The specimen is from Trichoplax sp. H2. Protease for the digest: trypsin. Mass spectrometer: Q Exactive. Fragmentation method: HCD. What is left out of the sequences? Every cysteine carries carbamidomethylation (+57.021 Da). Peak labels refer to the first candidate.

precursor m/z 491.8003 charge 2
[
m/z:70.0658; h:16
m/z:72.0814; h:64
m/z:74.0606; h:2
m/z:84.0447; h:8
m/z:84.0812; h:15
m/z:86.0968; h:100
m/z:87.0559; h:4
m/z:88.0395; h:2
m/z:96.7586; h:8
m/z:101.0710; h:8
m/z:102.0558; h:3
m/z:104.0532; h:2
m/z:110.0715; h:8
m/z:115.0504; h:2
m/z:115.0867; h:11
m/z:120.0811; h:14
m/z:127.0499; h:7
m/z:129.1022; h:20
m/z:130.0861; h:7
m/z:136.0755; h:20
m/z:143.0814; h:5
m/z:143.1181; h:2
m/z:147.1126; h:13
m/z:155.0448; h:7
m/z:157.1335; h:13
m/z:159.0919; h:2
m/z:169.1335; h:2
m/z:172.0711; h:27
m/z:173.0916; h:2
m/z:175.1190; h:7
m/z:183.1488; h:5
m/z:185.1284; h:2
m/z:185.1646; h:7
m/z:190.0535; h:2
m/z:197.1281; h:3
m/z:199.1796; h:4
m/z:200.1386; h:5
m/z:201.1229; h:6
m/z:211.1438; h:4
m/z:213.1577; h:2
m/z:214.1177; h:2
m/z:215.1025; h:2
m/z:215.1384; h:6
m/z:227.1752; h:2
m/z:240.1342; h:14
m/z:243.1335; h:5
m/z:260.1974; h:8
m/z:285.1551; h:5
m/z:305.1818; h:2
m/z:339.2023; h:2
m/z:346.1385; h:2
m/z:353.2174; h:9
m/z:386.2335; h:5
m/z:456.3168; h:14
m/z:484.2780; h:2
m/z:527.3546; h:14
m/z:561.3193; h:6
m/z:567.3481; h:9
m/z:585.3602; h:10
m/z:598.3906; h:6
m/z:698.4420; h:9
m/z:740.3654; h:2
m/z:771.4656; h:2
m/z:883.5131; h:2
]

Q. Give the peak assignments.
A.
ion	m/z
immonium P	70.0658
immonium V	72.0814
immonium E-18	84.0447
immonium K-17	84.0812
immonium L/I	86.0968
immonium N	87.0559
immonium E	102.0558
y1-18	129.1022
y1-17	130.0861
y1	147.1126
b2-17	155.0448
int(PV-28)	169.1335
b2	172.0711
int(VI-28)	185.1646
int(PV)	197.1281
int(LL-28)	199.1796
int(VI)	213.1577
int(LE-28)	215.1384
int(LL)	227.1752
int(LE)	243.1335
y2	260.1974
b3	285.1551
y4	456.3168
y5-18	567.3481
y5	585.3602
y6	698.4420

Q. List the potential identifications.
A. GNLLEPVIK
Estimated confidence: near certain, 99%
Competing matches: n/a

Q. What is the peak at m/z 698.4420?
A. The ion at m/z 698.4420 is y6, corresponding to the last 6 residues (LEPVIK), charge 1+.

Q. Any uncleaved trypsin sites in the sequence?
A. Missed sites: 0.

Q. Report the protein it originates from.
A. Uncharacterized protein (TRIADDRAFT_50359, B3S0M1, Trichoplax adhaerens), residues 564 to 572.